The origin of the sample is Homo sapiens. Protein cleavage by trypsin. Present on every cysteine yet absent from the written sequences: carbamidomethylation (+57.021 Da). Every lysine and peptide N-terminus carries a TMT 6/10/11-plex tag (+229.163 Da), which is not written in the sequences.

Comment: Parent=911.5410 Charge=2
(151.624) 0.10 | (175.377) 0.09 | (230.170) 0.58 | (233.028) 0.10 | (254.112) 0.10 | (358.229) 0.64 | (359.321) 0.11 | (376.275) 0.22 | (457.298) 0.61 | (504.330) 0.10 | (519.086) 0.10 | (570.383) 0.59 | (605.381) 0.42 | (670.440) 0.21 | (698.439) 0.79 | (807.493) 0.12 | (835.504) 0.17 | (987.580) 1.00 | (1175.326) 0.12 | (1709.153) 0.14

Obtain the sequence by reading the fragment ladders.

From precursor m/z 911.5410 and charge 2+, the neutral mass comes to 1821.067 Da.

y ladder, starting at 19.018 for water plus a proton, read from the C-terminus:
y1 376.275: +357.257 = K(+229.16)
y2 504.330: +128.055 = Q
y3 605.381: +101.051 = T
y? 987.580: +382.199 = a stretch of undetermined residues
Beyond the last y ion, up to the whole peptide (MH+): 834.49 = a stretch of undetermined residues

The b ions, taken from the N-terminus, build up from a proton (1.007):
b1 358.229: +357.222 = Q with the terminal +229.16
b2 457.298: +99.069 = V
b3 570.383: +113.085 = L/I
b4 698.439: +128.056 = Q
b5 835.504: +137.065 = H

Reading, N- to C-terminus: QVLQH<gap 382.199>TQK (unresolved stretches are given as masses). Leu and Ile weigh the same, so both are written L.

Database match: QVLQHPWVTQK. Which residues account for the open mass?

The gap of 382.199 is PWV, calculated 382.200.
The whole peptide comes to 1821.067 Da, against 1821.067 measured.

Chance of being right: 99%
Peak labels: y6 at 987.580, b4 at 698.439, b1 at 358.229, b2 at 457.298, b3 at 570.383, whole tag at 230.170, y3 at 605.381, y1 at 376.275, a4 at 670.440, b5 at 835.504, y2 at 504.330